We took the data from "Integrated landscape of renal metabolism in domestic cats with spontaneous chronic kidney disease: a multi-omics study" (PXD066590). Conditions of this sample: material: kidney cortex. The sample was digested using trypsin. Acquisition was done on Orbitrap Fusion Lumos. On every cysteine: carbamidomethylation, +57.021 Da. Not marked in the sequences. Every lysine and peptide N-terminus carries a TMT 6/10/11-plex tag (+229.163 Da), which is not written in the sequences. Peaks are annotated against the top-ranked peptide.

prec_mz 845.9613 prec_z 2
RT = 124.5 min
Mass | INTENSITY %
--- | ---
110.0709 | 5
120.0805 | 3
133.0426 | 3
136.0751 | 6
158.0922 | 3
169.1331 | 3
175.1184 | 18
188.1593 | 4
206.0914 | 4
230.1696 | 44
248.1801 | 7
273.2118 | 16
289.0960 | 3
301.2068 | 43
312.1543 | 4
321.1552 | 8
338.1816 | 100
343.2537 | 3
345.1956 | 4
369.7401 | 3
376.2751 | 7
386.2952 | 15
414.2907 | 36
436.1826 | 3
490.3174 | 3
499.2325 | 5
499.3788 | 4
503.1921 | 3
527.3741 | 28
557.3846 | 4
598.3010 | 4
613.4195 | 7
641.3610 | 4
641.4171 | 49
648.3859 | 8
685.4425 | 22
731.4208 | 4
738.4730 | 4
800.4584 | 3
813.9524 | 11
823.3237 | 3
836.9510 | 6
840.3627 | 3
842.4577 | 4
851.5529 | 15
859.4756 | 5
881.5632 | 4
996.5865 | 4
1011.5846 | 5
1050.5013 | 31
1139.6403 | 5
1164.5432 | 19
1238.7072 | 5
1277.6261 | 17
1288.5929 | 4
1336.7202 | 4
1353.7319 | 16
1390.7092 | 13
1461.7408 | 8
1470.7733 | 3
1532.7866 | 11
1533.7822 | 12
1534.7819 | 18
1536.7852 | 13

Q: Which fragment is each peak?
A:
175.12: y1 +R
338.18: y2 +Y
840.36: y6
1050.50: y8 +PL
1164.54: y9 +N
1277.63: y10 +L
1390.71: y11 +I
301.21: b1 +A
414.29: b2 +I
527.37: b3 +L
641.42: b4 +N
738.47: b5 +P
851.55: b6 +L
1011.58: b7 +C
1139.64: b8 +Q
1238.71: b9 +V
1353.73: b10 +D
158.09: y1-NH3
321.16: y2-NH3
436.18: y3-NH3
1336.72: b10-NH3
273.21: a1
386.30: a2
499.38: a3
613.42: a4
836.95: prec-H2O++
289.10: internal-CQ
499.23: internal-PLCQ
503.19: internal-CQVD
598.30: internal-PLCQV
133.04: C(cam) immonium
136.08: Y immonium
230.17: tag ion

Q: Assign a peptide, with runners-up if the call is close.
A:
  AILNPLCQVDYR (almost certain)

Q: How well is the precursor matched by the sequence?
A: The deviation from the calculated m/z of 845.9610 is +0.3 ppm.

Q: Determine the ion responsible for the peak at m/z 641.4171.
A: Identity of m/z 641.4171: b4 - the first 4 residues (AILN), charge 1+.

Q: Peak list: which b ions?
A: b1, b2, b3, b4, b5, b6, b7, b8, b9 and b10.